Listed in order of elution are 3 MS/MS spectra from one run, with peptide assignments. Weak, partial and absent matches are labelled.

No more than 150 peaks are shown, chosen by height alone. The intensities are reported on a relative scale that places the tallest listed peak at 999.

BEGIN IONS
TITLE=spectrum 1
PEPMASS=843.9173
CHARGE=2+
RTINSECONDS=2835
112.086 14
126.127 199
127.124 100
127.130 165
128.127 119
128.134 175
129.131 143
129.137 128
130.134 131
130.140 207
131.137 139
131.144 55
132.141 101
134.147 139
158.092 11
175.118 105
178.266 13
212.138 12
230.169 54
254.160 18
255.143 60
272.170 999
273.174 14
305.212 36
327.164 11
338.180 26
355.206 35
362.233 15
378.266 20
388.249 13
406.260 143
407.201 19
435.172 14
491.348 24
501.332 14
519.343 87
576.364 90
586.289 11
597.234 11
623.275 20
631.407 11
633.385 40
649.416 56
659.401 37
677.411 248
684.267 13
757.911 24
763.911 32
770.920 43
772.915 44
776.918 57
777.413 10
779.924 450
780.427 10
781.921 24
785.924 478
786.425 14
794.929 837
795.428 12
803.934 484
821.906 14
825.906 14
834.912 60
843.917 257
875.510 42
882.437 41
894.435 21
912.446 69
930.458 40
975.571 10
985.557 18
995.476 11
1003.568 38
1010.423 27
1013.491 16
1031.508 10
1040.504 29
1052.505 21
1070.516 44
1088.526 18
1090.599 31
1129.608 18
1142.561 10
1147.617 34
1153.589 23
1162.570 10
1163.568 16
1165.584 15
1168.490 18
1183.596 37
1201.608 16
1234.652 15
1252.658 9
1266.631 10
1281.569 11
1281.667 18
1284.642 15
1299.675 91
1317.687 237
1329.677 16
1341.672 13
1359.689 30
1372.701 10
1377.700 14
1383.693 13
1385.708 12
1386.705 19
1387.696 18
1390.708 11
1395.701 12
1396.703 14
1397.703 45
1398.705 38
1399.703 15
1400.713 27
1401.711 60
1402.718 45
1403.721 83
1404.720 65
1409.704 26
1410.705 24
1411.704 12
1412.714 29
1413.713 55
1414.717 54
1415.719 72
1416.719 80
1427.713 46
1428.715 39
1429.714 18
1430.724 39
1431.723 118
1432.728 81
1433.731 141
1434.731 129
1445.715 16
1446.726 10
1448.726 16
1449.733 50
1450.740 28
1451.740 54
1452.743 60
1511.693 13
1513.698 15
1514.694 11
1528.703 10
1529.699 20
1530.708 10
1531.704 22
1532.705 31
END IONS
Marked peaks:
112.09,immonium R-NH3
126.13,tag reporter
127.12,tag reporter
127.13,tag reporter
128.13,tag reporter
128.13,tag reporter
129.13,tag reporter
129.14,tag reporter
130.13,tag reporter
130.14,tag reporter
131.14,tag reporter
131.14,tag reporter
132.14,tag reporter
134.15,tag reporter
158.09,y1-NH3
175.12,y1
254.16,y2-H2O
255.14,y2-NH3
272.17,y2
273.17,y2 iso1
305.21,tag ion
327.16,internal PTQ
355.21,y3-H3PO4
378.27,a1
406.26,b1
435.17,y3-H2O
491.35,a2
501.33,b2-H2O
519.34,b2
576.36,b3
586.29,y6-H3PO4
597.23,y5
649.42,a4
659.40,b4-H2O
677.41,b4
684.27,y6
794.93,prec-H3PO4(2+)
795.43,prec-H3PO4(2+) iso1
834.91,prec-H2O(2+)
843.92,prec(2+)
875.51,b6
912.45,y9-H3PO4
975.57,a7
985.56,b7-H2O
1003.57,b7
1010.42,y9
1013.49,y10-H3PO4
1070.52,y11-H3PO4
1090.60,b8
1129.61,b9-H2O
1147.62,b9
1168.49,y11
1183.60,y12-H3PO4
1234.65,b10
1281.57,y12
1317.69,b11-H3PO4
Interpretation: [TMTpro]-TLGTPTQSGST[Phospho]PR, 99%
Mass error: -6.5 ppm

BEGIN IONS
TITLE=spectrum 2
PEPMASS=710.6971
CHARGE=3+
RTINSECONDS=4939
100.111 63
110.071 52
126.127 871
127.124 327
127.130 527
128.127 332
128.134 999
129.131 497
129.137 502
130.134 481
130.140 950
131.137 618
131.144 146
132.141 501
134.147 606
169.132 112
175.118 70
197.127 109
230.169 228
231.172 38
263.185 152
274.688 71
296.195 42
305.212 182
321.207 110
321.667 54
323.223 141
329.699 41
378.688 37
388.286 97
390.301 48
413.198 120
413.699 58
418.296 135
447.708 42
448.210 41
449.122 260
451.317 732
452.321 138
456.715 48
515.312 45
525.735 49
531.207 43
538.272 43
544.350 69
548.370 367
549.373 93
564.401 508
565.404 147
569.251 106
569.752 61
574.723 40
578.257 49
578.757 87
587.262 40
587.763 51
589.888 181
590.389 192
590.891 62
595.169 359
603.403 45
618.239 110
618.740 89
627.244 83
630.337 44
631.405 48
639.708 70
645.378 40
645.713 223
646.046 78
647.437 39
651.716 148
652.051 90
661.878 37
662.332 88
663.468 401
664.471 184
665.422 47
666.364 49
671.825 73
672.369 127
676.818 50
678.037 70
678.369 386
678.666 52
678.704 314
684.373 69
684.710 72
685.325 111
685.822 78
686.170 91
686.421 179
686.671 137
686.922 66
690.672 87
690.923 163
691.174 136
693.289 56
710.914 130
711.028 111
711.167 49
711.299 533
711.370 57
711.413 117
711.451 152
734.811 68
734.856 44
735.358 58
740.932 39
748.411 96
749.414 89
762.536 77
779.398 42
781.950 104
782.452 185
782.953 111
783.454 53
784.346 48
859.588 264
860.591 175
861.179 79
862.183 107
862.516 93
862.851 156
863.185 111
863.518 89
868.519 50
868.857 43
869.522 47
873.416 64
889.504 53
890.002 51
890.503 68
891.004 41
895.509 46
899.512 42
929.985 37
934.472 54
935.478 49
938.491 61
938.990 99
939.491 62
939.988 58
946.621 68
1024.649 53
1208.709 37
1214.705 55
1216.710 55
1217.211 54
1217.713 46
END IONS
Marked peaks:
126.13,tag reporter
127.12,tag reporter
127.13,tag reporter
128.13,tag reporter
128.13,tag reporter
129.13,tag reporter
129.14,tag reporter
130.13,tag reporter
130.14,tag reporter
131.14,tag reporter
131.14,tag reporter
132.14,tag reporter
134.15,tag reporter
296.20,internal PVV
305.21,tag ion
321.67,b2(2+)
329.70,b3-H3PO4(2+)
378.69,b3(2+)
413.20,b4-H3PO4(2+)
413.70,b4-H3PO4(2+) iso1
451.32,y1
452.32,y1 iso1
456.72,b5-H3PO4(2+)
544.35,b2-H3PO4
564.40,y2
565.40,y2 iso1
587.26,b8-H3PO4(2+)
587.76,b8-H3PO4(2+) iso1
627.24,b8-H2O(2+)
663.47,y3
664.47,y3 iso1
678.04,prec-H3PO4(3+)
685.33,b10-H3PO4(2+)
685.82,b10-H3PO4(2+) iso1
734.86,b11-H3PO4(2+)
735.36,b11-H3PO4(2+) iso1
762.54,y4
859.59,y5
860.59,y5 iso1
946.62,y6
Interpretation: [TMTpro]-RT[Phospho]NS[Phospho]SSSSPVVLK[TMTpro], 95%
Mass error: -4.0 ppm

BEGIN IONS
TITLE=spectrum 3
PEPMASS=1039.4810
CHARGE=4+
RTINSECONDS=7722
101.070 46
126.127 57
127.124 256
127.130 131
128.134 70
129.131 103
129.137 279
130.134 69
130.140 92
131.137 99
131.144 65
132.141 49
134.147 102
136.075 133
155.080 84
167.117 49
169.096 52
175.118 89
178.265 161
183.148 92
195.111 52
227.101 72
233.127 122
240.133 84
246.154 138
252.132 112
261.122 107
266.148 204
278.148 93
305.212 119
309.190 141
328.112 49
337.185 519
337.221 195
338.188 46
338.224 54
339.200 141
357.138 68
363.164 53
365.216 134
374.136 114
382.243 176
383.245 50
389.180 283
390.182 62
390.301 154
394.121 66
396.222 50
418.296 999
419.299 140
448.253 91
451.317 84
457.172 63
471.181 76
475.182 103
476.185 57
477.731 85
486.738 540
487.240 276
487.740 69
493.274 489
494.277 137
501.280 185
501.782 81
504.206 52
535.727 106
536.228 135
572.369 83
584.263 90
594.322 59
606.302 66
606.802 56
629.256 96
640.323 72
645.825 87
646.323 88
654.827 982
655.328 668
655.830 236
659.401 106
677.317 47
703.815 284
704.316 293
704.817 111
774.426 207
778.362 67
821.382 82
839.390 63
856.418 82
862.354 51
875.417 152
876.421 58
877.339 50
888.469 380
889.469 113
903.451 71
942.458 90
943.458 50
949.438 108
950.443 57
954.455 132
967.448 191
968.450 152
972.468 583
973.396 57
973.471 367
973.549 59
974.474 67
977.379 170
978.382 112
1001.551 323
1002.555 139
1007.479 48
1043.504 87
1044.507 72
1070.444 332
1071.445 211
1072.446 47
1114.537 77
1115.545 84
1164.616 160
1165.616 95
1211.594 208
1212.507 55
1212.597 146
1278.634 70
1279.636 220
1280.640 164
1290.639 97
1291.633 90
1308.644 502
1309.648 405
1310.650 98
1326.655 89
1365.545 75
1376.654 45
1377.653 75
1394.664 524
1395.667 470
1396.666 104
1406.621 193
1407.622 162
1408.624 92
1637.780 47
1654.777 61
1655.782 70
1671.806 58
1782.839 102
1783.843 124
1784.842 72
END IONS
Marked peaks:
101.07,immonium Q
126.13,tag reporter
127.12,tag reporter
127.13,tag reporter
128.13,tag reporter
129.13,tag reporter
129.14,tag reporter
130.13,tag reporter
130.14,tag reporter
131.14,tag reporter
131.14,tag reporter
132.14,tag reporter
134.15,tag reporter
136.08,immonium Y
155.08,internal PG
167.12,internal PP-CO
169.10,internal PA
175.12,y1
195.11,internal PP
227.10,internal PE
233.13,internal PY-CO
240.13,internal PAA
246.15,y2
252.13,internal PGP
261.12,internal PY
266.15,internal PPA
305.21,tag ion
328.11,internal DDP
337.19,internal PPAA
338.19,internal PPAA iso1
339.20,internal PLQ
357.14,internal PGSD
365.22,internal PGPL
374.14,internal PEM[Oxidation]
389.18,internal PYQ
390.18,internal PYQ iso1
390.30,a1
394.12,internal YDD
396.22,internal GPLQ
418.30,b1
419.30,b1 iso1
471.18,internal PGSDN
475.18,internal PEM[Oxidation]T
476.19,internal PEM[Oxidation]T iso1
486.74,y10-H3PO4(2+)
487.24,y10-H3PO4(2+) iso1
487.74,y10-H3PO4(2+) iso2
493.27,internal PGPLQ
494.28,internal PGPLQ iso1
504.21,internal DPYQ
535.73,y10(2+)
536.23,y10(2+) iso1
572.37,b3
584.26,internal PGSDNL
606.30,y13-H3PO4(2+)
606.80,y13-H3PO4(2+) iso1
629.26,internal PEM[Oxidation]TPG
654.83,y14-H3PO4(2+)
655.33,y14-H3PO4(2+) iso1
655.83,y14-H3PO4(2+) iso2
659.40,b4
677.32,y7-H3PO4
703.82,y14(2+)
704.32,y14(2+) iso1
704.82,y14(2+) iso2
774.43,b5
778.36,y8-H3PO4
875.42,y9-H3PO4
876.42,y9-H3PO4 iso1
888.47,b6
889.47,b6 iso1
972.47,y10-H3PO4
973.40,y9
973.47,y10-H3PO4 iso1
974.47,y10-H3PO4 iso2
1001.55,b7
1002.56,b7 iso1
1043.50,y11-H3PO4
1044.51,y11-H3PO4 iso1
1070.44,y10
1071.45,y10 iso1
1072.45,y10 iso2
1114.54,y12-H3PO4
1115.55,y12-H3PO4 iso1
1164.62,b8
1165.62,b8 iso1
1211.59,y13-H3PO4
1212.51,y12
1212.60,y13-H3PO4 iso1
1279.64,b9
1280.64,b9 iso1
1308.64,y14-H3PO4
1309.65,y14-H3PO4 iso1
1310.65,y14-H3PO4 iso2
1376.65,b10-H2O
1394.66,b10
1395.67,b10 iso1
1396.67,b10 iso2
1406.62,y14
1407.62,y14 iso1
1408.62,y14 iso2
1654.78,b12
1655.78,b12 iso1
1782.84,b13
1783.84,b13 iso1
1784.84,b13 iso2
Interpretation: [TMTpro]-LPGSDNLYDDPYQPEM[Oxidation]TPGPLQPPAAPPTS[Phospho]TSSSAR, 25%; [TMTpro]-LPGSDNLYDDPYQPEM[Oxidation]TPGPLQPPAAPPTSTSSS[Phospho]AR, 25%; [TMTpro]-LPGSDNLYDDPYQPEM[Oxidation]TPGPLQPPAAPPTSTS[Phospho]SSAR, 20%; [TMTpro]-LPGSDNLYDDPYQPEM[Oxidation]TPGPLQPPAAPPTSTSS[Phospho]SAR, 15%

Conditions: Phosphoproteomics runs (pSer/pThr/pTyr) of TMT-labelled multiplexed samples, acquired in several TMT batches, each fractionated before LC-MS. Conditions of this sample: fraction: 7. The peptides come from proteins digested with trypsin. For these spectra the fragmentation method was HCD.